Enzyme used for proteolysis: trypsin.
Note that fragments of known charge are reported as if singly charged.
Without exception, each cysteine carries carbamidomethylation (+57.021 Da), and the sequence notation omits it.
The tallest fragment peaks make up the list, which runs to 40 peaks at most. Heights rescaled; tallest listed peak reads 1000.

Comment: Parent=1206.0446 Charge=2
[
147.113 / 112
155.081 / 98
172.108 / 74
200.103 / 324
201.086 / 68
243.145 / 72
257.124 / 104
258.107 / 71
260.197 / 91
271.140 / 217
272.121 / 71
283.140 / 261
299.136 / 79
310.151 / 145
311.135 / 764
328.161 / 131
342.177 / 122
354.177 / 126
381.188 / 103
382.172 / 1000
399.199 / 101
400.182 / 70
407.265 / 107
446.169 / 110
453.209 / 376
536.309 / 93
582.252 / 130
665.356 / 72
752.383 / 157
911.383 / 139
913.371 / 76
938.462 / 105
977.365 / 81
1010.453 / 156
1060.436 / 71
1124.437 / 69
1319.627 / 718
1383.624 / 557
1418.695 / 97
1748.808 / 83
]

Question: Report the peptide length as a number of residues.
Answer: The peptide has 23 residues.

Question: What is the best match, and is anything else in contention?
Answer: QAGAAAEGSGEVPSNM[+15.9949]WSEEFIK (99%)

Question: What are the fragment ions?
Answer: y1 = 147.11; a2 = 172.11; b2 = 200.10; internal AE = 201.09; b3 = 257.12; internal AEG = 258.11; y2 = 260.20; internal AGAA = 271.14; internal PSN = 299.14; b4-H2O = 310.15; b4-NH3 = 311.14; b4 = 328.16; b5-H2O = 381.19; b5-NH3 = 382.17; b5 = 399.20; y3 = 407.27; internal PSNM[+15.9949] = 446.17; b6-NH3 = 453.21; y4 = 536.31; b7-NH3 = 582.25; y5 = 665.36; y6 = 752.38; b11-H2O = 911.38; y7 = 938.46; b12-H2O = 1010.45; y11-CH4SO = 1319.63; y11 = 1383.62; y12-CH4SO = 1418.70; y16-CH4SO = 1748.81

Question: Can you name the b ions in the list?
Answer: b2, b3, b4 and b5.

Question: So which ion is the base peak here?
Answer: The peak at m/z 382.172 is the ion b5-NH3, which here means the first 5 residues (QAGAA), charge 1+ after loss of ammonia.

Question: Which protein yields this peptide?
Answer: Peroxin-19 (LOC118280489, A0A9R0ESE1, Spodoptera frugiperda), residues 31 to 53; number of other genes with the same peptide: 3.

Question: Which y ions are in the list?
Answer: y1, y2, y3, y4, y5, y6, y7 and y11.